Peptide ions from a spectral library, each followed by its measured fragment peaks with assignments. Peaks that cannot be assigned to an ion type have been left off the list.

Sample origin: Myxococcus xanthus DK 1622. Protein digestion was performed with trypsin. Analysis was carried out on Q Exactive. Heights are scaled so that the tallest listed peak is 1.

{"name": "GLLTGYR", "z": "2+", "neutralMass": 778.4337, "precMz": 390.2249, "mz": [74.06, 86.10, 112.09, 136.08, 141.07, 143.12, 158.09, 159.08, 171.11, 175.12, 187.14, 193.10, 197.13, 215.14, 221.09, 296.16, 321.16, 338.18, 395.20, 479.23, 496.25, 591.33, 609.34], "rel_int": [0.069, 1.000, 0.023, 0.078, 0.011, 0.516, 0.043, 0.011, 0.147, 0.200, 0.142, 0.012, 0.023, 0.072, 0.010, 0.021, 0.023, 0.012, 0.108, 0.014, 0.289, 0.065, 0.200], "label": ["imm. T", "imm. L/I", "imm. R-NH3", "imm. Y", "int. TG-H2O", "a2", "y1-NH3", "int. TG", "b2", "y1", "int. LT-CO", "int. GY-CO", "int. LT-H2O", "int. LT", "int. GY", "y5-H2O(2+)", "y2-NH3", "y2", "y3", "y4-NH3", "y4", "y5-H2O", "y5"]}
Certainty: confident